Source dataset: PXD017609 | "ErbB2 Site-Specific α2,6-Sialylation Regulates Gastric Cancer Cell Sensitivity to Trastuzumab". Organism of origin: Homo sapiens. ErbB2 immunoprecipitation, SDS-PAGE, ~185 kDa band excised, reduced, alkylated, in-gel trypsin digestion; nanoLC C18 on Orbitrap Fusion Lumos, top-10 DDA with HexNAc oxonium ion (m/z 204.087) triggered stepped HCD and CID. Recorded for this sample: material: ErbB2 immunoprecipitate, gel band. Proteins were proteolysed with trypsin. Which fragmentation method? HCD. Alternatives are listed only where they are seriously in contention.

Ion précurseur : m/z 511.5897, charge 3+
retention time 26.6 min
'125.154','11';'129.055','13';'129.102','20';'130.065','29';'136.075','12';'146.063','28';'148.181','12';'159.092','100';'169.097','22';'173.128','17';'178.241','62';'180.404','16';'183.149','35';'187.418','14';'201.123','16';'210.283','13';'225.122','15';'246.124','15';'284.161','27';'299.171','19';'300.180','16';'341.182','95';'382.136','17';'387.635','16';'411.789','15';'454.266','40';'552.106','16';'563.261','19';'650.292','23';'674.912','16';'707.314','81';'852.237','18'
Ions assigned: 129.102 is y1-H2O | 159.092 is imm(W) | 284.161 is b2 | 299.171 is QGI internal | 341.182 is b3 | 454.266 is b4 | 563.261 is y5 | 650.292 is y6 | 707.314 is y7
Interpretation: [+42.0106]-LQGIVSWGSGC[+57.0215]AQK - 40%
Measured neutral mass: 1531.747 Da